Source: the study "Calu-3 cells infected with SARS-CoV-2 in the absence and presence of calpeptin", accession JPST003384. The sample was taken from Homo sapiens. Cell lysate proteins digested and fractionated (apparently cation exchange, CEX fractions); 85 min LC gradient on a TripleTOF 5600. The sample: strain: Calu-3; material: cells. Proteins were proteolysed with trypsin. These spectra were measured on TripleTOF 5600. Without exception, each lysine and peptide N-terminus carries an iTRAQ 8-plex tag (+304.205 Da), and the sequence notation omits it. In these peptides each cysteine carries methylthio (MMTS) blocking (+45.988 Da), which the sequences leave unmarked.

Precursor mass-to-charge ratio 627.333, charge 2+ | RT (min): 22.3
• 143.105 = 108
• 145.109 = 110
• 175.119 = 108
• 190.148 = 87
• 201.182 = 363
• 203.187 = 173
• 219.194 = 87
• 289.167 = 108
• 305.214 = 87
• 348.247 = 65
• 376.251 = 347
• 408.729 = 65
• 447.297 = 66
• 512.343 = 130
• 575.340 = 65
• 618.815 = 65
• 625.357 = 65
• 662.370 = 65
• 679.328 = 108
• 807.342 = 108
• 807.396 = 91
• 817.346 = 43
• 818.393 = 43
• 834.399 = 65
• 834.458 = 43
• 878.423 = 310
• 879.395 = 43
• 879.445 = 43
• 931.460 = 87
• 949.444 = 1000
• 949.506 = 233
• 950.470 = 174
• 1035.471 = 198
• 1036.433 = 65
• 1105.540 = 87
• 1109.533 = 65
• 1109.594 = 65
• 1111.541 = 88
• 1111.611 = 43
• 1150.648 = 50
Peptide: AAQSTAMNR
Reliability: very high, 99%
Molecular formula: C43[13C]7H88N17[15N]O17S
Monoisotopic mass: 1252.6501 Da
Cleavages seen: 6 of 8
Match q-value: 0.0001
From protein: Vesicle-fusing ATPase (NSF, P46459)
Location: 447-455
Order not fixed by the main ion series: A2-Q3, T5-A6
Peak identities:
175.119,y1
289.167,y2
679.328,y6
878.423,y8
376.251,b1
575.340,b3
662.370,b4
834.458,b6
618.815,precursor-17(2+)
305.214,whole tag